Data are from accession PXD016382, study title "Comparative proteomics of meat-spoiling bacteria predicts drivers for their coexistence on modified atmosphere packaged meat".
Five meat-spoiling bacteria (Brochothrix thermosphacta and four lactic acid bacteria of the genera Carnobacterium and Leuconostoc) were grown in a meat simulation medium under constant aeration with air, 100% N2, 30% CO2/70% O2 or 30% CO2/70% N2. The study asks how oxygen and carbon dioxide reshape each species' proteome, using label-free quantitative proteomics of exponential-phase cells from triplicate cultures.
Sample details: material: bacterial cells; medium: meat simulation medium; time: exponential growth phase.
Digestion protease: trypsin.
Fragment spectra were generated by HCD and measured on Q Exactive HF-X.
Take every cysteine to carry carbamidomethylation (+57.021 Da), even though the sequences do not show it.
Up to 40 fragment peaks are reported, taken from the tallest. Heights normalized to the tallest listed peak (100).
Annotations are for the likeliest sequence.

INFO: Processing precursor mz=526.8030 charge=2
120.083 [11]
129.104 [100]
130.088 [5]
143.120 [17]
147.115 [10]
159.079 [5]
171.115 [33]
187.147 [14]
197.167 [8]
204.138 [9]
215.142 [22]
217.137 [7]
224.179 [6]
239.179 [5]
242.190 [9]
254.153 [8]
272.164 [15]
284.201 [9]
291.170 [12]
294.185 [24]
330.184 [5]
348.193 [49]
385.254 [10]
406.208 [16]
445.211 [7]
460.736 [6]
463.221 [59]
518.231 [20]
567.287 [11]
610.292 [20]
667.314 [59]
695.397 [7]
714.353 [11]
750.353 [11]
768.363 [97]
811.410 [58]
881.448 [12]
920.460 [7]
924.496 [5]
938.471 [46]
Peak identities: 147.115 = y1 +K, 294.185 = y2 +F, 567.287 = y5 +GTD, 714.353 = y6 +F, 811.410 = y7 +P, 406.208 = y7^2, 924.496 = y8 +L, 242.190 = b2 +KL, 129.104 = y1-H2O, 130.088 = y1-NH3, 224.179 = b2-H2O, 518.231 = int(PFGTD), 120.083 = imm(F)
Possible identities:
- KLPFGTDFK - fairly high, 90%
Formula: C51H77N11O13
Precursor error: +20.1 ppm
Matched intensity: 34%
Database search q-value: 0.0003
Protein: Penicillin-binding transpeptidase domain-containing protein (CNY62_03105, A0A1D2LX13)
Protein's organism: Brochothrix thermosphacta
Observed mass: 1051.591 Da
Residues whose order the peaks leave open: G5-D7